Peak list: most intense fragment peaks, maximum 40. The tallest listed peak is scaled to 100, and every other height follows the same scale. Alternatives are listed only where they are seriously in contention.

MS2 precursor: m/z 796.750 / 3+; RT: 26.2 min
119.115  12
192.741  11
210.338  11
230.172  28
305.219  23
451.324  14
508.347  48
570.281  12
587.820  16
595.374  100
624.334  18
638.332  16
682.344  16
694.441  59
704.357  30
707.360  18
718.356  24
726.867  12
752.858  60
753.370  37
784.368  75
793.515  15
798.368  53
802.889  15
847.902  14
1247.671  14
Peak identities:
451.324 → y1 +K(+304.21)
508.347 → y2 +G
595.374 → y3 +S
694.441 → y4 +V
793.515 → y5 +V
587.820 → b10^2
638.332 → b11^2 +T
718.356 → b12^2 +C(+57.02)
798.368 → b13^2 +C(+57.02)
847.902 → b14^2 +V
305.219 → whole tag
Candidates, best first: {"(+304.21)-LRDEAGGGGGTC(+57.02)C(+57.02)VVSGK(+304.21)": 0.90}
Modified residues: a TMTpro tag on the N-terminus, carbamidomethylation on C12, carbamidomethylation on C13 and a TMTpro tag on K18; Formula: C85[13C]14H168N26[15N]4O33S2; Theoretical neutral mass: 2387.2183 Da; Cleavages seen: 8 of 17; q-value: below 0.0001; From protein: Membrane-associated guanylate kinase, WW and PDZ domain-containing protein 3 (Magi3, Q9EQJ9); Residues: 48-65; Species: Mus musculus; Neutral mass: 2387.228 Da; Stretches of unproven order: L1-G10

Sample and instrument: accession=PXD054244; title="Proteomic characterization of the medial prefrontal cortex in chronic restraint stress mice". Biological source: Mus musculus. Protein digestion was performed with trypsin. Measured on Orbitrap Fusion Lumos.